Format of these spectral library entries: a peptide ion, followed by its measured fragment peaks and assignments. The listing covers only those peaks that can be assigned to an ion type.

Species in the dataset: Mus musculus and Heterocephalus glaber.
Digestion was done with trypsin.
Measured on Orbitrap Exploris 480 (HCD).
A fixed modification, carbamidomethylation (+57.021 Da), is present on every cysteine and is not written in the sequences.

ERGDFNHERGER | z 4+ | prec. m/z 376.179
110.071 36 immonium H
120.081 71 immonium F
175.120 29 y1
261.801 21 y6³⁺
269.126 13 b2-NH3
323.668 49 y5²⁺
361.182 12 y3
371.675 14 parent-H2O⁴⁺
371.923 50 parent-NH3⁴⁺
372.172 20 parent-NH3⁴⁺ 13C
383.685 12 y6-NH3²⁺
392.198 74 y6²⁺
440.188 23 b4-H2O
440.706 43 y7-NH3²⁺
449.218 61 y7²⁺
458.198 100 b4
591.250 16 b10-NH3²⁺
605.267 17 b5
Estimated probability: 0.99

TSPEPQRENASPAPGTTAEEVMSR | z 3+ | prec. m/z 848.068
155.081 6 internal PG
161.093 10 a2
189.087 9 b2
199.108 7 internal PE-CO
227.104 14 internal PE
256.132 9 internal ASP
580.279 24 y11-H2O²⁺
580.773 14 y11-NH3²⁺
589.279 75 y11²⁺
621.300 13 y5
750.360 9 y6
821.388 13 y7
922.436 16 y8
1023.468 12 y9
1064.517 35 y20²⁺
1080.510 19 y10
1110.536 8 b10
1159.564 7 y11-H2O
1177.554 100 y11
1197.552 21 b11
1248.608 9 y12
1345.649 20 y13
1365.649 22 b13
Estimated probability: 0.99